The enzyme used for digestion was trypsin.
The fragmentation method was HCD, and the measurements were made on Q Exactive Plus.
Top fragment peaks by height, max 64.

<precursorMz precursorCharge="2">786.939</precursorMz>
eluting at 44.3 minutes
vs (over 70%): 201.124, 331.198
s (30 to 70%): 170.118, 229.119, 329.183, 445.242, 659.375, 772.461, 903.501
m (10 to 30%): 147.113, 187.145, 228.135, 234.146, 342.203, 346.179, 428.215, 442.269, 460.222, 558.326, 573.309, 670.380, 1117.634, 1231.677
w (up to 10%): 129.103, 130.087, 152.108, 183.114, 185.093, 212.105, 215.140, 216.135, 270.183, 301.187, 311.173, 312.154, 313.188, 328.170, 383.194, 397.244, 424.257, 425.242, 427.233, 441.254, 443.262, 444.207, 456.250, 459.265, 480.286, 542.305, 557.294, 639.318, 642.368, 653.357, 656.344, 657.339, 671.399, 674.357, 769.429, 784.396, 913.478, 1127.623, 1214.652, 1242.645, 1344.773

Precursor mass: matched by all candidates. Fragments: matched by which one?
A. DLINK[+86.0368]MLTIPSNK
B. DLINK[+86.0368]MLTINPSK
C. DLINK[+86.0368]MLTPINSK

Choose B, DLINK[+86.0368]MLTINPSK. Count the b and y ions that match: 13 for A, 15 for B and 13 for C.

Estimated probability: 0.90
Assignments: 129.103 -> y1-H2O, 130.087 -> y1-NH3, 147.113 -> y1, 185.093 -> PS internal, 187.145 -> LT-CO internal, 201.124 -> a2, 212.105 -> NP internal, 215.140 -> LT internal, 216.135 -> y2-H2O, 228.135 -> IN internal, 229.119 -> b2, 234.146 -> y2, 301.187 -> NK[+86.0368]-CO internal, 313.188 -> y3-H2O, 329.183 -> NK[+86.0368] internal, 331.198 -> y3, 342.203 -> b3, 346.179 -> K[+86.0368]M internal, 427.233 -> y4-H2O, 428.215 -> y4-NH3, 442.269 -> INK[+86.0368] internal, 445.242 -> y4, 456.250 -> b4, 459.265 -> K[+86.0368]ML internal, 460.222 -> NK[+86.0368]M internal, 558.326 -> y5, 573.309 -> INK[+86.0368]M internal, 653.357 -> b5-NH3, 659.375 -> y6, 670.380 -> b5, 772.461 -> y7, 784.396 -> b6-NH3, 903.501 -> y8, 1117.634 -> y9, 1214.652 -> y10-NH3, 1231.677 -> y10, 1344.773 -> y11